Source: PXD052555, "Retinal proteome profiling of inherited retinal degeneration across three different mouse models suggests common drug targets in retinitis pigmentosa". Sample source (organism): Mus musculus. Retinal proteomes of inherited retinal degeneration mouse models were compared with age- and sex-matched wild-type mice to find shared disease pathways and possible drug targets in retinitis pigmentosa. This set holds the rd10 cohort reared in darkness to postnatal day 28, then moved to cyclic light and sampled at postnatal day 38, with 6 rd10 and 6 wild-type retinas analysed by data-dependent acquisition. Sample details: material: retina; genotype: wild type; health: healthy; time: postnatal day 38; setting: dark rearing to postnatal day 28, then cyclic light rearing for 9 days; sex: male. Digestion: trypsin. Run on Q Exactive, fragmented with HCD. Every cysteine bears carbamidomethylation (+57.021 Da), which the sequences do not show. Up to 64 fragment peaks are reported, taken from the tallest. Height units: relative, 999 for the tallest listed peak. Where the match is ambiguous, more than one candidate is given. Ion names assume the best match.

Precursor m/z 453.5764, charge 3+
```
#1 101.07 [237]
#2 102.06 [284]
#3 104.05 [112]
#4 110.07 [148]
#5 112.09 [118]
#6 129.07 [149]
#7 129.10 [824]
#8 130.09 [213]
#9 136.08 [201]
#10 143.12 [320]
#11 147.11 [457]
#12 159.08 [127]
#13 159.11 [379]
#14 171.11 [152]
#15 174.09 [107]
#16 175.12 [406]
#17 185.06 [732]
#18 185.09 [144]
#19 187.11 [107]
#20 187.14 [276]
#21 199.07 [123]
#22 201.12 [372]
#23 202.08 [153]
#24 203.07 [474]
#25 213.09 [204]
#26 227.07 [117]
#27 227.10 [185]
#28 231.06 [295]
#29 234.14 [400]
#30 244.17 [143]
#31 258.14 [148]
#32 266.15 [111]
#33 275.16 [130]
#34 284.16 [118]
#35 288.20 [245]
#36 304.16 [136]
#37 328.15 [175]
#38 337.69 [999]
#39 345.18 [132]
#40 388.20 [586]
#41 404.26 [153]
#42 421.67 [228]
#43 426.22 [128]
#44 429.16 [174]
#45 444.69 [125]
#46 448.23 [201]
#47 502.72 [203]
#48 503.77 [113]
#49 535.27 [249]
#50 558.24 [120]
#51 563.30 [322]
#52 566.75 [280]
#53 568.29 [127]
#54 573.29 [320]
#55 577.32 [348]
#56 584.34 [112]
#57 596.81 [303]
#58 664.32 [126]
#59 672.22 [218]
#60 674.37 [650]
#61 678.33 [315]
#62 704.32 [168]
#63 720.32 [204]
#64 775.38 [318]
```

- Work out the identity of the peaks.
  - y1 +K, 147.11
- y2 +S, 234.14
- y5 +SLE, 563.30
- y6 +D, 678.33
- y7 +P, 775.38
- y7 2+, 388.20
- b2 2+ +KK, 129.10
- b5 +PET, 584.34
- y1-NH3, 130.09
- y3-H2O, 345.18
- b5-NH3 2+, 284.16
- internal-PET, 328.15
- imm(E), 102.06

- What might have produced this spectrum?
  KKPETPDSLESK
Posterior probability: 0.99

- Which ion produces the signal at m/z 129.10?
  What appears at m/z 129.10 is b2 2+, namely the first 2 residues (KK), charge 2+.

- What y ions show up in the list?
  y1, y2, y5, y6 and y7.

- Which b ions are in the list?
  b2 and b5.

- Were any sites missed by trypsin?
  The chain stayed uncut after K1, which makes 1.